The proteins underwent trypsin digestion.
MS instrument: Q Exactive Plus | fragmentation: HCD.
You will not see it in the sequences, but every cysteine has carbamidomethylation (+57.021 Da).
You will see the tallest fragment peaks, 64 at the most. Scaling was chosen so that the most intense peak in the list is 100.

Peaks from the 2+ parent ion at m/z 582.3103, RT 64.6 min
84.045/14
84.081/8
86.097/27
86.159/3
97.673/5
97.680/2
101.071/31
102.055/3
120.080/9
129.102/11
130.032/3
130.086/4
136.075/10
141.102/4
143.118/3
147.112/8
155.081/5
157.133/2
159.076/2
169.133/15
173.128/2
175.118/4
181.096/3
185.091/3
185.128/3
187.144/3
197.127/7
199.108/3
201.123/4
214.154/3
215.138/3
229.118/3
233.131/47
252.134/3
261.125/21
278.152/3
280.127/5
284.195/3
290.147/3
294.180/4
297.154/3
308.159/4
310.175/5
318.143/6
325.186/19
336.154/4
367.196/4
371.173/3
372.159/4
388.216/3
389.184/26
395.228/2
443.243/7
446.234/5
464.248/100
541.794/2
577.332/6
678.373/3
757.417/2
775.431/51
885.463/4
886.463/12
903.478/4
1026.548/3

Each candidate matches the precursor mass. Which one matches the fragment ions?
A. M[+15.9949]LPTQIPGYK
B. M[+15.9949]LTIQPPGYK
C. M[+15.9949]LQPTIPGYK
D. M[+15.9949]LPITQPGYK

Candidate C. In terms of matched b and y ions, the counts are 7 for A, 6 for B, 10 for C and 6 for D.

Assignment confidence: 0.99
Peak annotations: 147.112 is y1; 310.175 is y2; 367.196 is y3; 464.248 is y4; 577.332 is y5; 678.373 is y6; 775.431 is y7; 388.216 is y7^2; 261.125 is b2; 389.184 is b3; 129.102 is y1-H2O; 130.086 is y1-NH3; 446.234 is y4-H2O; 757.417 is y7-H2O; 886.463 is y8-NH3; 443.243 is y8-H2O^2; 197.127 is b2-CH4SO; 325.186 is b3-CH4SO; 371.173 is b3-H2O; 372.159 is b3-NH3; 233.131 is a2; 155.081 is internal PG; 181.096 is internal PT-H2O; 187.144 is internal TI-CO; 199.108 is internal PT; 215.138 is internal TI; 318.143 is internal PGY; 84.045 is imm. Q-NH3; 84.081 is imm. K-NH3; 86.097 is imm. L/I; 101.071 is imm. Q; 136.075 is imm. Y